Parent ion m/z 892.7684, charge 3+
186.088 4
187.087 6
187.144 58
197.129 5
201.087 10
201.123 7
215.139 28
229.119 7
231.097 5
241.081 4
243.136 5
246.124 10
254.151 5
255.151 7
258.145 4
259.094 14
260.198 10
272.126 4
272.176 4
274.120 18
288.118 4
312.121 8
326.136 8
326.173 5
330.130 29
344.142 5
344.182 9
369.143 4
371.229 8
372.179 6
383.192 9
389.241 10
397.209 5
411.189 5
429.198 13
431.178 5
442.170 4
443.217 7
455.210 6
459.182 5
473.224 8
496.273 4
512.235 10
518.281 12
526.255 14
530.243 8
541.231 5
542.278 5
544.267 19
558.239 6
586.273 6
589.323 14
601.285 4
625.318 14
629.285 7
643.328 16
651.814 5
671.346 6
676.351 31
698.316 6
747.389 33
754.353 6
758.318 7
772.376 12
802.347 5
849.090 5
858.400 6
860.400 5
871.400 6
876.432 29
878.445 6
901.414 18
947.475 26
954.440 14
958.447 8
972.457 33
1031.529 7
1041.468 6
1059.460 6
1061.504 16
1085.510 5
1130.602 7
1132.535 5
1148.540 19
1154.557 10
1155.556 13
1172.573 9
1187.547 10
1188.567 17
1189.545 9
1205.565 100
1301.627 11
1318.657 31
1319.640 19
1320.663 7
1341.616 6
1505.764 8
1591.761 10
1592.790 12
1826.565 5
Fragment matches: 260.198 = y2+; 389.241 = y3+; 518.281 = y4+; 589.323 = y5+; 676.351 = y6+; 747.389 = y7+; 876.432 = y8+; 947.475 = y9+; 1061.504 = y10+; 1148.540 = y11+; 1205.565 = y12+; 1318.657 = y13+; 1591.761 = y15+; 215.139 = b2+; 344.182 = b3+; 473.224 = b4+; 544.267 = b5+; 643.328 = b6+; 772.376 = b7+; 901.414 = b8+; 972.457 = b9+; 1172.573 = b11+; 371.229 = y3-H2O+; 1187.547 = y12-H2O+; 1301.627 = y13-NH3+; 197.129 = b2-H2O+; 326.173 = b3-H2O+; 455.210 = b4-H2O+; 526.255 = b5-H2O+; 625.318 = b6-H2O+; 754.353 = b7-H2O+; 954.440 = b9-H2O+; 1154.557 = b11-H2O+; 187.144 = a2+; 186.088 = internal-NA; 201.087 = internal-EA; 201.123 = internal-IS; 229.119 = internal-VE; 231.097 = internal-EE-CO; 241.081 = internal-EE-H2O; 243.136 = internal-IE; 246.124 = internal-SW-CO; 258.145 = internal-LGS; 259.094 = internal-EE; 272.126 = internal-AEA; 274.120 = internal-SW; 288.118 = internal-EAS; 312.121 = internal-EEA-H2O; 330.130 = internal-EEA; 372.179 = internal-IEE; 429.198 = internal-EEAV; 443.217 = internal-IEEA; 1155.556 = b11-H2O+ isotope
Rank 1: TIEEAVEEAISWLGSNAEASAEELK, probability 99%
Calculated mass: 2675.2814 Da | Mass error: +0.7 ppm | Explained intensity: 73% | Backbone bonds with an ion: 22 of 24 | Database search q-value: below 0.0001 | Measured neutral mass: 2675.283 Da

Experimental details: Proteins were cut into peptides with trypsin. Ion dissociation was performed by HCD.